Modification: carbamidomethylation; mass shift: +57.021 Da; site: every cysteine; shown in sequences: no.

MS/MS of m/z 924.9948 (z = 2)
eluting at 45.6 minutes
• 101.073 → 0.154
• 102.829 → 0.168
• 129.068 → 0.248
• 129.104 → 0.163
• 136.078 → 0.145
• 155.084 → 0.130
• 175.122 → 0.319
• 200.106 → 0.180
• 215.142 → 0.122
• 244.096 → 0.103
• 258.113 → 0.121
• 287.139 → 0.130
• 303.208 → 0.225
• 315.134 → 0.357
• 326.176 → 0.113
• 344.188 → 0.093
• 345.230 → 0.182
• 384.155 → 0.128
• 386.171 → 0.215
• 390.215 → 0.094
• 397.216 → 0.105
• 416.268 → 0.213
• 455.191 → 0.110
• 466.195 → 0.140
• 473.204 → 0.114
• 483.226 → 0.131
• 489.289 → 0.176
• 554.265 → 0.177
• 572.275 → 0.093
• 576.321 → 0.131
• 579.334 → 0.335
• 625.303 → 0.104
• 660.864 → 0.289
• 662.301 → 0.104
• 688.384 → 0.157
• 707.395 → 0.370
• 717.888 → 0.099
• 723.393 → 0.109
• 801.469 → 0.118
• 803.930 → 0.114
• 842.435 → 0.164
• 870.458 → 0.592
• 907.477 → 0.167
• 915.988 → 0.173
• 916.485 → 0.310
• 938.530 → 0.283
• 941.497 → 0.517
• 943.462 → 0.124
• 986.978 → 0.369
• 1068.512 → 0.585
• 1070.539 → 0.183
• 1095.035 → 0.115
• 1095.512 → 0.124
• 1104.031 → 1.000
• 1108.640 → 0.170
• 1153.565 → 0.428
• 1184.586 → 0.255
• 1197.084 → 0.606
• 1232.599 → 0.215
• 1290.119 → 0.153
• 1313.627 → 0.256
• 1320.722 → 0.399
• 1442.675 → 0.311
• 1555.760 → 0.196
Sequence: ELTANPDGIHINALSQR
Assignment confidence: very high
Other contenders: none in contention
Modified residues: none; Chemical formula: C78H129N25O27; Mass error: +14.1 ppm; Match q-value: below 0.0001; Order not fixed by the main ion series: E1-L2, P6-D7, G8-I9, N12-L14, S15-Q16
Peak labels: {"101.07": "imm(Q)", "175.12": "y1+", "215.14": "a2+", "287.14": "internal TAN", "326.18": "b3-H2O+", "344.19": "b3+", "384.16": "internal NPDG", "390.22": "y3+", "397.22": "b4-H2O+", "660.86": "y12++", "688.38": "y6+", "717.89": "y13++", "801.47": "y7+", "803.93": "y15++", "915.99": "precursor-H2O++", "916.49": "precursor-NH3++", "938.53": "y8+", "1108.64": "y10+", "1320.72": "y12+"}

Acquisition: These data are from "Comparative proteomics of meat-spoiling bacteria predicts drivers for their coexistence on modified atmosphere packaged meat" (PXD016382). Conditions of this sample: material: bacterial cells; medium: meat simulation medium; time: exponential growth phase. Proteolytic enzyme: trypsin. Fragment spectra were generated by HCD and measured on Q Exactive HF-X.